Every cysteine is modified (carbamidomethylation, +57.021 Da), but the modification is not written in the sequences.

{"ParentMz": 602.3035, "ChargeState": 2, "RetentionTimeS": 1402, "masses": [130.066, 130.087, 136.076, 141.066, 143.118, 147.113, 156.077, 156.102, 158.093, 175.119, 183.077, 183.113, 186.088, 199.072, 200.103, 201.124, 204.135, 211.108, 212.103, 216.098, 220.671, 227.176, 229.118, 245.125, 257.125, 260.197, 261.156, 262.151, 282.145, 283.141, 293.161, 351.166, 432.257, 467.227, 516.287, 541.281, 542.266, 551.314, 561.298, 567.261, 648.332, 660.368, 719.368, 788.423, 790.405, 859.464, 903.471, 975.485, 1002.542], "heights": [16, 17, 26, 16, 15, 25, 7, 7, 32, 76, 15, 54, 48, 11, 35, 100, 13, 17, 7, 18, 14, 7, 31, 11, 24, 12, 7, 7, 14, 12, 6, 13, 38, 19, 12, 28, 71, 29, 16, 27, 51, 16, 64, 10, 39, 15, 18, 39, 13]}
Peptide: EVANAASEGLSR
Confidence: 99%
Elemental formula: C48H82N16O20
Explained intensity: 51%
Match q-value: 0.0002
Observed mass: 1202.592 Da
Residues the ladder does not order: E1-V2, A3-N4, G9-L10
Fragment ions:
mz,ion
158.09,y1-NH3
175.12,y1
186.09,internal AN
201.12,a2
211.11,b2-H2O
229.12,b2
245.13,y2-NH3
257.13,internal ANA
262.15,y2
282.15,b3-H2O
432.26,y4
467.23,b5-H2O
561.30,y5
648.33,y6
719.37,y7
790.41,y8
975.49,y10

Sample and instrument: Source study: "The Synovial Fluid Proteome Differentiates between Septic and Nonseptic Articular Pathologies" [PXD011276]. The sample was taken from Equus caballus. Conditions of this sample: material: synovial fluid; health: healthy; collection: post mortem, abattoir; extract: ProteoMiner low-abundance protein enrichment, on-bead tryptic digest. Proteins were subjected to digestion with trypsin. For these measurements the instrument was Q Exactive.